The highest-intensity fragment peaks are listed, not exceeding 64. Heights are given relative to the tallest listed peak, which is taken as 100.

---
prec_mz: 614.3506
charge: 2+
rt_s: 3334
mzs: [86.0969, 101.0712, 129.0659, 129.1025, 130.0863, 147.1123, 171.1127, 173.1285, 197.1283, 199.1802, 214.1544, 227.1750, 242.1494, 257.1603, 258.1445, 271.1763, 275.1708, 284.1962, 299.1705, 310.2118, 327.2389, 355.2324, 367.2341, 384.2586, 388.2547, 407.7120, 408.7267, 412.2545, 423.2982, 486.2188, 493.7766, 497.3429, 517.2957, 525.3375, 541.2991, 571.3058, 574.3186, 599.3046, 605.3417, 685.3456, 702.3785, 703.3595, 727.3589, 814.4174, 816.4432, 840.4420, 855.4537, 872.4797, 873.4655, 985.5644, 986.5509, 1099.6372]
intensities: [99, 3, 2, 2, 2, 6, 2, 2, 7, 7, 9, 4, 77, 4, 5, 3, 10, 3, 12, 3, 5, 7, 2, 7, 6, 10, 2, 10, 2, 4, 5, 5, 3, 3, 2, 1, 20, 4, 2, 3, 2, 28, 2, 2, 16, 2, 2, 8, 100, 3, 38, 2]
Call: GAILGIQ[Deamidated]GEIQK [almost certain]
PTMs: deamidation on Q7 | Monoisotopic mass: 1226.6871 Da | Cleavages seen: 10 of 11 | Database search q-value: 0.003 | Protein: Alpha-actinin-3 (Actn3, O88990) | Residues: 579-590 | Observed mass: 1226.687 Da
Labelled peaks: 873.4655: y(8), 86.0969: immonium L/I, 242.1494: b(3), 986.5509: y(9), 703.3595: y(6), 574.3186: y(5), 816.4432: y(7), 412.2545: b(5), 275.1708: y(2), 214.1544: a(3), 384.2586: a(5), 355.2324: b(4), 199.1802: internal IL-CO, 388.2547: y(3), 147.1123: y(1), 493.7766: y(9) 2+, 327.2389: a(4), 258.1445: y(2)-NH3, 497.3429: a(6), 227.1750: internal IL, 257.1603: y(2)-H2O, 284.1962: internal ILG, 101.0712: a(2), 685.3456: y(6)-H2O, 517.2957: y(4), 525.3375: b(6), 171.1127: internal LG, 408.7267: y(7) 2+, 130.0863: y(1)-NH3, 1099.6372: y(10), 129.0659: b(2), 129.1025: y(1)-H2O, 840.4420: b(9), 855.4537: y(8)-H2O, 605.3417: precursor-H2O 2+

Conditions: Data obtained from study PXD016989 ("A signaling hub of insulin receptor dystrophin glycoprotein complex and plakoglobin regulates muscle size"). The sample originates from Mus musculus. The sample: extract: anion exchange (Resource Q) protein complex fraction, SDS-PAGE lane in-gel digest. Proteins were subjected to digestion with trypsin. Fragment spectra were generated by HCD and measured on Q Exactive.